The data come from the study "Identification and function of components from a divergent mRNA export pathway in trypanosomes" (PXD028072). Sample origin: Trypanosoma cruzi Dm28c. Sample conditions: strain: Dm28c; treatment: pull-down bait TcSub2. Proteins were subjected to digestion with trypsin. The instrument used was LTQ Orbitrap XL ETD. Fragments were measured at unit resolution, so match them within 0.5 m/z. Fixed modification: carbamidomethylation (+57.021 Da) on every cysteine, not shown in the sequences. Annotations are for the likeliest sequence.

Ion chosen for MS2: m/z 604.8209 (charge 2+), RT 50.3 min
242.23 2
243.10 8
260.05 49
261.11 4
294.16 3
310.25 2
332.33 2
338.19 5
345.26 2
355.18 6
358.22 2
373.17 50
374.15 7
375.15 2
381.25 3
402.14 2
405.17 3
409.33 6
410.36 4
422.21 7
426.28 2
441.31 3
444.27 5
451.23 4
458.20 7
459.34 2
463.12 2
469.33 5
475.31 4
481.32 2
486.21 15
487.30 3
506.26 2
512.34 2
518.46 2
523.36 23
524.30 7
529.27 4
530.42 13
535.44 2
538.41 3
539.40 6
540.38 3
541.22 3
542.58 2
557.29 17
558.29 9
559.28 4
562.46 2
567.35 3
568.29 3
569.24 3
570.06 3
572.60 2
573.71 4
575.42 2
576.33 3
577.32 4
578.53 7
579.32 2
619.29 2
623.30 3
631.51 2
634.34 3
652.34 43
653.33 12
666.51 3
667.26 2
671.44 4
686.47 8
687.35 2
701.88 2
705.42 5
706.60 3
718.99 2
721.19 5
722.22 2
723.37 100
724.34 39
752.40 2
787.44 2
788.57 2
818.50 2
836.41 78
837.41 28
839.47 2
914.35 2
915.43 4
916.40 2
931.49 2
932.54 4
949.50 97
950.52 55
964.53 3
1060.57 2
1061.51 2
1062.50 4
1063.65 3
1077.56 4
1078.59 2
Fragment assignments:
- 294.16: y2 +FK
- 422.21: y3 +Q
- 523.36: y4 +T
- 652.34: y5 +E
- 723.37: y6 +A
- 836.41: y7 +L
- 949.50: y8 +L
- 1077.56: y9 +Q
- 260.05: b2 +MQ
- 373.17: b3 +L
- 486.21: b4 +L
- 557.29: b5 +A
- 686.47: b6 +E
- 787.44: b7 +T
- 915.43: b8 +Q
- 1062.50: b9 +F
- 405.17: y3-17
- 506.26: y4-17
- 634.34: y5-18
- 705.42: y6-18
- 818.50: y7-18
- 1060.57: y9-17
- 530.42: y9-18^2
- 243.10: b2-17
- 355.18: b3-18
- 469.33: b4-17
- 374.15: b3 13C
- 487.30: b4 13C
- 524.30: y4 13C
- 653.33: y5 13C
- 687.35: b6 13C
- 724.34: y6 13C
- 837.41: y7 13C
- 916.40: b8 13C
- 950.52: y8 13C
- 1061.51: y9-17 13C
- 1063.65: b9 13C
- 1078.59: y9 13C
Proposed sequence: MQLLAETQFK
Reliability: confident
Modified residues: none
Chemical formula: C54H89N13O16S
Calculated monoisotopic mass: 1207.6271 Da
Error: +0.1 ppm
Intensity explained: 79%
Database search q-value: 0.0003
Protein: Hypoxanthine-guanine phosphoribosyltransferase (TCDM_05590, V5DEL0)
Organism: Trypanosoma cruzi
Order taken from the database: none